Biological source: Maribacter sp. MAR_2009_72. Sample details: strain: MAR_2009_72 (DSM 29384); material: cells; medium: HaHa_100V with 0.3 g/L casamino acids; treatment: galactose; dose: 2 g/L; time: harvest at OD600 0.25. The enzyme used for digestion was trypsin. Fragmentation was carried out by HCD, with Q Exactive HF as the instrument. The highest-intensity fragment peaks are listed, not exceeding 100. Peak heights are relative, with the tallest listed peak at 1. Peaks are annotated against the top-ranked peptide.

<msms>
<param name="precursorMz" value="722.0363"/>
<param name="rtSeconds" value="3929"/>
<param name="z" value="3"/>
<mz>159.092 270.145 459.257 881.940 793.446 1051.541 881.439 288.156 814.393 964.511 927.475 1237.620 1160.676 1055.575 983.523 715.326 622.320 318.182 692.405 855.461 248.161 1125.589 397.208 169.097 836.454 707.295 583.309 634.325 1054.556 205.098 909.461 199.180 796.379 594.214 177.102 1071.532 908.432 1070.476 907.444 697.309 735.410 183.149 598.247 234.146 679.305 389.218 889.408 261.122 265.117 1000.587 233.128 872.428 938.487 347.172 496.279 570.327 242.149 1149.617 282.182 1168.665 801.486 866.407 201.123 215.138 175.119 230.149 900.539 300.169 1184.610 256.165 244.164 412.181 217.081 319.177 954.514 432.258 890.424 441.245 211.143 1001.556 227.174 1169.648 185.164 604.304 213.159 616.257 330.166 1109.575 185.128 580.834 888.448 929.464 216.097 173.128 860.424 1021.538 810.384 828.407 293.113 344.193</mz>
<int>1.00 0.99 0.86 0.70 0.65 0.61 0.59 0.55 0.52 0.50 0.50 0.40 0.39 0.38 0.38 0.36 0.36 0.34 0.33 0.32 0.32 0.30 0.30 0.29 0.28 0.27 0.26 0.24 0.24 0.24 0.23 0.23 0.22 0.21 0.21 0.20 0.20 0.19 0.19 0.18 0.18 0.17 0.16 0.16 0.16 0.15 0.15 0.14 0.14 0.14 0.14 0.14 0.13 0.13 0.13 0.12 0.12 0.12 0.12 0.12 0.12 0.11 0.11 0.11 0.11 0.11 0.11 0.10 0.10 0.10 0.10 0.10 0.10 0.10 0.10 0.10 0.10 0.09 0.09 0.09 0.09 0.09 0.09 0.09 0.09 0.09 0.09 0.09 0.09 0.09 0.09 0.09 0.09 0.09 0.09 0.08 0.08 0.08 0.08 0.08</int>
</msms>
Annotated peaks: 234.15 is y2, 397.21 is y3, 496.28 is y4, 583.31 is y5, 793.45 is y7, 964.51 is y9, 1051.54 is y10, 1237.62 is y11, 616.26 is b6, 715.33 is b7, 814.39 is b8, 927.48 is b9, 412.18 is b4-H2O, 598.25 is b6-H2O, 697.31 is b7-H2O, 796.38 is b8-H2O, 909.46 is b9-H2O, 159.09 is W immonium
Best hit: EGKDADVVLWSGNPLSVYSK
ID confidence: high, 99%
Also possible: none
Elemental formula: C97H150N24O32 | Matched intensity: 29% | Cleavages seen: 11 of 19 | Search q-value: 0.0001 | Observed mass: 2163.087 Da